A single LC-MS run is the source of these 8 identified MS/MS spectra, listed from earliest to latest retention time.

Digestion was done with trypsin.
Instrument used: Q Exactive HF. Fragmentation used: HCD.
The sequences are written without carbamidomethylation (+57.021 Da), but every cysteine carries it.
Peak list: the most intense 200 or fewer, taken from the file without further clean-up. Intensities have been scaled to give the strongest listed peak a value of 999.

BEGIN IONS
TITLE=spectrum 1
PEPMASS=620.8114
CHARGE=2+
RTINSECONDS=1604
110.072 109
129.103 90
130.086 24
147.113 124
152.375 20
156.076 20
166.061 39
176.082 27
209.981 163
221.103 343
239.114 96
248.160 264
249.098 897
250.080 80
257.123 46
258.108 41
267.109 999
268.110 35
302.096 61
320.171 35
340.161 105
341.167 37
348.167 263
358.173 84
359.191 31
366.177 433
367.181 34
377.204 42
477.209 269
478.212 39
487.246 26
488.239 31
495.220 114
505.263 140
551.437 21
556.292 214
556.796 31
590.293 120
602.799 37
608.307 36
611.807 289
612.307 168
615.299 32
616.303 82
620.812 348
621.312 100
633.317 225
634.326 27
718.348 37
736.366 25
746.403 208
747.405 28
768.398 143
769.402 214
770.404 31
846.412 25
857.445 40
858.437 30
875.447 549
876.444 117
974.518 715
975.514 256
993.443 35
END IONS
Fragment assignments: y1 at 147.11, y2 at 248.16, y3 at 377.20, y4 at 505.26, y5 at 633.32, y6 at 746.40, y7 at 875.45, y8 at 974.52, y9²⁺ at 556.29, b2 at 267.11, b3 at 366.18, b4 at 495.22, b5 at 608.31, b6 at 736.37, y1-H2O at 129.10, y1-NH3 at 130.09, y3-H2O at 359.19, y4-NH3 at 488.24, y7-H2O at 857.45, b2-H2O at 249.10, b3-H2O at 348.17, b4-H2O at 477.21, b5-H2O at 590.29, b6-H2O at 718.35, b7-H2O at 846.41, a2 at 239.11, parent-H2O²⁺ at 611.81, parent²⁺ at 620.81, QQ internal at 257.12, QE internal at 258.11, Imm-H at 110.07, b2 M+1 at 268.11, b3 M+1 at 367.18, b4-H2O M+1 at 478.21, y9²⁺ M+1 at 556.80, parent-H2O²⁺ M+1 at 612.31, parent²⁺ M+1 at 621.31, y5 M+1 at 634.33, y6 M+1 at 747.41, y7 M+1 at 876.44, y8 M+1 at 975.51
Proposed sequence: EHVEIQQETK (0.99)
Error: -1.0 ppm; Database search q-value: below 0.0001

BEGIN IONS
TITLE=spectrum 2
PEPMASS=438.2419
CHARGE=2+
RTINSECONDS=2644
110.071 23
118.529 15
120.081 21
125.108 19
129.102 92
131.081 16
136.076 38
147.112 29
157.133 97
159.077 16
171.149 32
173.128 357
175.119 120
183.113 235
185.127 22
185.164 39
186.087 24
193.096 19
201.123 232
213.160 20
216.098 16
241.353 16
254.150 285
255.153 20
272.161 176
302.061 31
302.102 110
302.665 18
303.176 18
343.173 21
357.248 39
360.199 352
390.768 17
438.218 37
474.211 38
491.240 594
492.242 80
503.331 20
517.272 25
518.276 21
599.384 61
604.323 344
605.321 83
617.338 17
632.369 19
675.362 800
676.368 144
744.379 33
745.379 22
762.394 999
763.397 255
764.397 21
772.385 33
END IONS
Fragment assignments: y1 at 175.12, y2 at 303.18, y3 at 360.20, y4 at 491.24, y5 at 604.32, y5²⁺ at 302.67, y6 at 675.36, y7 at 762.39, b2 at 201.12, b3 at 272.16, y3-NH3 at 343.17, y4-NH3 at 474.21, y7-H2O at 744.38, b2-H2O at 183.11, b3-H2O at 254.15, a2 at 173.13, SA-CO internal at 131.08, AL-CO internal at 157.13, SA internal at 159.08, AL internal at 185.13, GQ internal at 186.09, b3-H2O M+1 at 255.15, y4 M+1 at 492.24, y5 M+1 at 605.32, y6 M+1 at 676.37, y7-H2O M+1 at 745.38, y7 M+1 at 763.40, y7 M+2 at 764.40
Proposed sequence: ISALMGQR (0.99)
Error: -0.3 ppm; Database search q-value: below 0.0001

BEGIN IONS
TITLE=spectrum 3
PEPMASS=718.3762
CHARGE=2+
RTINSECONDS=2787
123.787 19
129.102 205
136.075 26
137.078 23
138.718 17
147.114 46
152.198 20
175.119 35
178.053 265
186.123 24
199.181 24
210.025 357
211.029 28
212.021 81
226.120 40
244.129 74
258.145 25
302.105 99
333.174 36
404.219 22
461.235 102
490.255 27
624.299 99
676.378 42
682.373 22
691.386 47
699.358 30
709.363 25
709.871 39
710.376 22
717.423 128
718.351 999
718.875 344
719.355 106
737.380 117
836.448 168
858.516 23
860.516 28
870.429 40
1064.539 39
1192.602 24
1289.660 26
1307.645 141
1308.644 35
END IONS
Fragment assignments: y1 at 147.11, y3 at 333.17, y4 at 404.22, y5 at 461.24, y6 at 624.30, y7 at 737.38, y8 at 836.45, y11 at 1192.60, y12 at 1307.65, b2 at 244.13, b6 at 699.36, b12 at 1289.66, y1-H2O at 129.10, y2-H2O at 258.15, b2-H2O at 226.12, parent-H2O²⁺ at 709.36, parent-NH3²⁺ at 709.87, Imm-Y at 136.08, parent-NH3²⁺ M+1 at 710.38, y12 M+1 at 1308.64
Proposed sequence: KDQEVVLYGAGEK (0.99)
Error: +1.7 ppm; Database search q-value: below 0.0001

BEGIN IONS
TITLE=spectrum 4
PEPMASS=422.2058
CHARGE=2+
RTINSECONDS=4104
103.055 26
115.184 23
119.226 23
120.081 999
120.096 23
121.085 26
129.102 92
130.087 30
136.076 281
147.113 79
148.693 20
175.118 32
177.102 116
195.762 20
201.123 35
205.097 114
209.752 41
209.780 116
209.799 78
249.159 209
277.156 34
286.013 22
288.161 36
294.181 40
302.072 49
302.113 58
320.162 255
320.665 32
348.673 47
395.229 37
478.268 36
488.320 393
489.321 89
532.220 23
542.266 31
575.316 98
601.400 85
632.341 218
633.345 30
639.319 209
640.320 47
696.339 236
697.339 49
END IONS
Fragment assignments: y1 at 147.11, y2 at 294.18, y3 at 395.23, y4 at 542.27, y5 at 639.32, y5²⁺ at 320.16, y6 at 696.34, y6²⁺ at 348.67, b2 at 205.10, y1-H2O at 129.10, y1-NH3 at 130.09, y2-NH3 at 277.16, y4-CH4SO at 478.27, y5-CH4SO at 575.32, y5-CH4SO²⁺ at 288.16, y6-CH4SO at 632.34, b5-H2O at 532.22, a2 at 177.10, Imm-F at 120.08, Imm-F M+1 at 121.09, y5²⁺ M+1 at 320.67, y6-CH4SO M+1 at 633.35, y5 M+1 at 640.32, y6 M+1 at 697.34
Proposed sequence: FGPM[Oxidation]TFK (0.99)
Error: -3.1 ppm; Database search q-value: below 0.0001

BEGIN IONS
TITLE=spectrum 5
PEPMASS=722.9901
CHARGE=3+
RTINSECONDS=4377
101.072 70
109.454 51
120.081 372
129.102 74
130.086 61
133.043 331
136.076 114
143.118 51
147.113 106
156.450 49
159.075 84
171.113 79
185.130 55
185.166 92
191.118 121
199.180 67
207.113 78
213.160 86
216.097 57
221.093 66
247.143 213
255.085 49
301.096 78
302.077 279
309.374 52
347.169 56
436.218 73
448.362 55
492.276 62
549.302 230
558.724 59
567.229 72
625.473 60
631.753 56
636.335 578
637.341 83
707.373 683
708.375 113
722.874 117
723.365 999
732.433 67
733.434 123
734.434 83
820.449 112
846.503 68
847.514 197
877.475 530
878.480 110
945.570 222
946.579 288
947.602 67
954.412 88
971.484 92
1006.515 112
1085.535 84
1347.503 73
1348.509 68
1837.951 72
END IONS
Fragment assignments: y1 at 147.11, y4 at 492.28, y5 at 549.30, y6 at 636.34, y7 at 707.37, y8 at 820.45, y9 at 877.48, y10 at 1006.52, b2 at 159.08, b12 at 1347.50, y1-H2O at 129.10, y1-NH3 at 130.09, b3-H2O at 301.10, GL-CO internal at 143.12, GL internal at 171.11, LA internal at 185.13, ASG internal at 216.10, Imm-F at 120.08, Imm-C(cam) at 133.04, Imm-Y at 136.08, y6 M+1 at 637.34, y7 M+1 at 708.38, y9 M+1 at 878.48, b12 M+1 at 1348.51
Proposed sequence: GTCPYHGDCLEGLASGPTFK (0.90)
Error: -1.2 ppm; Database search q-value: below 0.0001

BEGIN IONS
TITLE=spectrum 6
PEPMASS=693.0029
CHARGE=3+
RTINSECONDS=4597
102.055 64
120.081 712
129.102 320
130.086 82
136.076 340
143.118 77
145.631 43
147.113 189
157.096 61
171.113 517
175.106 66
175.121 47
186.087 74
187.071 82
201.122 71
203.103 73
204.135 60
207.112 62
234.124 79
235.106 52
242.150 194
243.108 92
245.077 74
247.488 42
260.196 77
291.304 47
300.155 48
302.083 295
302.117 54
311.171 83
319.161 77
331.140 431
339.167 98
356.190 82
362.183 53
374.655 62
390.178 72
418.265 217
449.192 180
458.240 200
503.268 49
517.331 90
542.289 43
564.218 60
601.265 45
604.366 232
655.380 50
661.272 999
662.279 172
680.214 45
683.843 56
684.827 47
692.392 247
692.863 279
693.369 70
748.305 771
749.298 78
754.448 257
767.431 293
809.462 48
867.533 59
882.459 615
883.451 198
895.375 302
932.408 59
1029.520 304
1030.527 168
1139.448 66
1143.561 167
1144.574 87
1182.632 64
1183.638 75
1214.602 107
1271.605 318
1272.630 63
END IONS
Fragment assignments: y1 at 175.12, y3 at 449.19, y4 at 564.22, y5 at 661.27, y5²⁺ at 331.14, y6 at 748.31, y6²⁺ at 374.66, y7 at 895.38, y9 at 1139.45, b5 at 542.29, b6 at 655.38, b7 at 754.45, b8 at 867.53, b11 at 1182.63, GEI internal at 300.16, Imm-E at 102.06, Imm-F at 120.08, y5 M+1 at 662.28, b11 M+1 at 1183.64
Proposed sequence: LKNGEIVLADEFSPDNCR (0.99)
Error: -3.7 ppm; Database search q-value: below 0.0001
Likely also present: IGANFDYSVGTIK, charge 2, m/z 692.86; its peaks: y1 at 147.11, b2 at 171.11, b3 at 242.15, y2 at 260.20, b4 at 356.19, y4 at 418.27, y5 at 517.33, y6 at 604.37, y7 at 767.43, y8 at 882.46, y9 at 1029.52, y10 at 1143.56, y11 at 1214.60

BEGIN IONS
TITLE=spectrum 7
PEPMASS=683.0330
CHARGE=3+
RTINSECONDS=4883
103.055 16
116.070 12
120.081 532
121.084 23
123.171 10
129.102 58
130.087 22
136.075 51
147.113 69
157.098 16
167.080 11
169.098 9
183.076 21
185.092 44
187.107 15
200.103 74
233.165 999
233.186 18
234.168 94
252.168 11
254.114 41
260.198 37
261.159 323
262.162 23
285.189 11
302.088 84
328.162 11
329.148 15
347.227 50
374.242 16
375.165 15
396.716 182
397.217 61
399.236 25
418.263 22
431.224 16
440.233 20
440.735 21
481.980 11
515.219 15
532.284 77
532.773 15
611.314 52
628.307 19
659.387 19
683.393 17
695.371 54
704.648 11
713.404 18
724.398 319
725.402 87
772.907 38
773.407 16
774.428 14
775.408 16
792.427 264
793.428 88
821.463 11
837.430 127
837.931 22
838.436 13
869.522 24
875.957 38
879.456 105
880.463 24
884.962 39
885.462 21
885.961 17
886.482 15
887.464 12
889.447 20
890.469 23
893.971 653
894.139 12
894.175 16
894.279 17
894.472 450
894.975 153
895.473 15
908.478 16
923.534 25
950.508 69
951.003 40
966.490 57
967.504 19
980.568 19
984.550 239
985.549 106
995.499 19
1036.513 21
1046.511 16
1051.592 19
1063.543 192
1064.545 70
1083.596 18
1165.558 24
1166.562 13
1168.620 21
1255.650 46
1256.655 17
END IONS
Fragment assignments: y1 at 147.11, y2 at 260.20, y3 at 347.23, y4 at 418.26, y6 at 695.37, y7 at 792.43, y7²⁺ at 396.72, y8 at 879.46, y8²⁺ at 440.23, y9 at 966.49, y10 at 1063.54, y14²⁺ at 772.91, y15²⁺ at 837.43, y16²⁺ at 893.97, y17²⁺ at 950.51, b2 at 261.16, b3 at 374.24, b5 at 659.39, b7 at 869.52, b8 at 984.55, y1-H2O at 129.10, y1-NH3 at 130.09, y7-NH3 at 775.41, y8-H2O²⁺ at 431.22, y10-NH3 at 1046.51, y16-H2O²⁺ at 884.96, a2 at 233.17, PS-CO internal at 157.10, PS-H2O internal at 167.08, PS internal at 185.09, PYN internal at 375.17, LER internal at 399.24, Imm-F at 120.08, Imm-Y at 136.08, Imm-F M+1 at 121.08, a2 M+1 at 234.17, b2 M+1 at 262.16, y7²⁺ M+1 at 397.22, y8²⁺ M+1 at 440.74, y14²⁺ M+1 at 773.41, y7 M+1 at 793.43, y15²⁺ M+1 at 837.93, y15²⁺ M+2 at 838.44, y8 M+1 at 880.46, y16-H2O²⁺ M+1 at 885.46, y16-H2O²⁺ M+2 at 885.96, y17²⁺ M+1 at 951.00, b8 M+1 at 985.55, y10 M+1 at 1064.55
Proposed sequence: FILERPLDPSSPYNASIK (0.99)
Error: -0.7 ppm; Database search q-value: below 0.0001

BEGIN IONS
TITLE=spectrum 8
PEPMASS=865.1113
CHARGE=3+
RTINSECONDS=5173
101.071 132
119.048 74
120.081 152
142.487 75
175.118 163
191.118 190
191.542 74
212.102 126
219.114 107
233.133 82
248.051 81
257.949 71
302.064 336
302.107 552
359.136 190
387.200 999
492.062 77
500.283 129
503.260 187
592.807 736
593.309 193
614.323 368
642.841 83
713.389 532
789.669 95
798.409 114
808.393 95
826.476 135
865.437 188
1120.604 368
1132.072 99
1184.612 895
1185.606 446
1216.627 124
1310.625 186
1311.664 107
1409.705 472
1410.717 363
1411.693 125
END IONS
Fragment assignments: y1 at 175.12, y3 at 387.20, y4 at 500.28, y5 at 614.32, y6 at 713.39, y7 at 826.48, y10 at 1184.61, y10²⁺ at 592.81, b2 at 219.11, b5 at 503.26, b13 at 1310.63, b14 at 1409.71, y10-CH4SO at 1120.60, a2 at 191.12, PN internal at 212.10, PNM[Oxidation] internal at 359.14, Imm-Q at 101.07, Imm-F at 120.08, y10²⁺ M+1 at 593.31, y10 M+1 at 1185.61, b14 M+1 at 1410.72
Proposed sequence: AFQGVVLAHTDGNVPNM[Oxidation]IVNIPDR (0.90)
Error: +0.1 ppm; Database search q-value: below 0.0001